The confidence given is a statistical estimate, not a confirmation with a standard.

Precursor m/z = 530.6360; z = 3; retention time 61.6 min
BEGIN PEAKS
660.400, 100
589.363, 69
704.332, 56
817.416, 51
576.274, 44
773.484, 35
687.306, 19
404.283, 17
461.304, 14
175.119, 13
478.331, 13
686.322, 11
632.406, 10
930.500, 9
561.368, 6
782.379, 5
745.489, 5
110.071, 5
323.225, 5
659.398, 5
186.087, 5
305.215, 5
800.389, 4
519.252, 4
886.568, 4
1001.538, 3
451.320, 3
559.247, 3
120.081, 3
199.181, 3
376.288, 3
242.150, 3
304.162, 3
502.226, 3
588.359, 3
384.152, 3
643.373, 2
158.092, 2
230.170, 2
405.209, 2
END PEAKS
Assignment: [+304.2071]-VGQALLQGNTER, 99%
Molecular formula: C61[13C]7H117N19[15N]2O22; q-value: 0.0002; Organism: Rattus norvegicus
Annotated peaks: y1-17 = 158.092, y1 = 175.119, GQ internal = 186.087, LQ internal = 242.150, y2 = 304.162, cleaved tag = 305.215, a1 = 376.288, b1 = 404.283, y3 = 405.209, b2 = 461.304, y4-17 = 502.226, y4 = 519.252, y5-17 = 559.247, a3 = 561.368, y5 = 576.274, b3 = 589.363, a4 = 632.406, b4-17 = 643.373, b4 = 660.400, y6-18 = 686.322, y6-17 = 687.306, y6 = 704.332, a5 = 745.489, b5 = 773.484, y7-17 = 800.389, y7 = 817.416, b6 = 886.568, y8 = 930.500, y9 = 1001.538

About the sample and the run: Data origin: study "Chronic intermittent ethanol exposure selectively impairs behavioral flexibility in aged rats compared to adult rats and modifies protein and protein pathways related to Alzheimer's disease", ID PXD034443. Species sampled: Rattus norvegicus. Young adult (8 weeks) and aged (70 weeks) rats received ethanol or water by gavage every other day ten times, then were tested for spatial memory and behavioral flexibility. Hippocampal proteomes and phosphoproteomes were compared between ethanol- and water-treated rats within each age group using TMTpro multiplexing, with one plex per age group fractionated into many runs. Conditions of this sample: material: hippocampus; time: young adult (8 weeks old at start); tmt mix: ethanol gavage and water gavage rats; fraction: 5. The proteins were cleaved with trypsin. Instrument of acquisition: Q Exactive HF.